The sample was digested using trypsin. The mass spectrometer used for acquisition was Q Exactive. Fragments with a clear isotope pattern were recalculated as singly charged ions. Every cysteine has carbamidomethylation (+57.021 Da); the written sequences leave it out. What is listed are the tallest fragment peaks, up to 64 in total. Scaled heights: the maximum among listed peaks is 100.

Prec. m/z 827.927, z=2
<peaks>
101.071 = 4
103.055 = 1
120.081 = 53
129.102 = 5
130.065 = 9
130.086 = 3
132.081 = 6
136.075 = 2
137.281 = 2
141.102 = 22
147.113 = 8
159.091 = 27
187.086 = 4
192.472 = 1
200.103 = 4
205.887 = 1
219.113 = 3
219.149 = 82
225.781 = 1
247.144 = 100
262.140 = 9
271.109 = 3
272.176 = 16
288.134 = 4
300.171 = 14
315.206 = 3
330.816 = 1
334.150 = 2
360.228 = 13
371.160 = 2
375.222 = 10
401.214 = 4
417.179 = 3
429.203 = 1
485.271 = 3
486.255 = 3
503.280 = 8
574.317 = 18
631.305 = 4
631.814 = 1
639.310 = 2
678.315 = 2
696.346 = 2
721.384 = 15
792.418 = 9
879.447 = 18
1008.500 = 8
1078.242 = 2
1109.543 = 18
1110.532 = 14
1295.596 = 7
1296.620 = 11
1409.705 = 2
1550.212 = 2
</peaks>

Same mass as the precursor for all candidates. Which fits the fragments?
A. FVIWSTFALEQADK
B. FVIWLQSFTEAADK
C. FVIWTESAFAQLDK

Option C, FVIWTESAFAQLDK. Count the b and y ions that match: 5 for A, 5 for B and 12 for C.

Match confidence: 99%
Matched peaks: 247.144 -> b2, 219.149 -> a2, 120.081 -> imm. F, 159.091 -> imm. W, 879.447 -> y8, 574.317 -> y5, 1109.543 -> y10, 272.176 -> int(IW-CO), 721.384 -> y6, 300.171 -> int(IW), 360.228 -> b3, 375.222 -> y3, 262.140 -> y2, 792.418 -> y7, 503.280 -> y4, 1008.500 -> y9, 147.113 -> y1, 129.102 -> y1-H2O, 200.103 -> int(AQ), 288.134 -> int(WT), 101.071 -> imm. Q, 401.214 -> int(IWT), 130.086 -> y1-NH3, 486.255 -> y4-NH3, 485.271 -> y4-H2O, 219.113 -> int(AF), 696.346 -> y12-NH3++, 639.310 -> y11-H2O++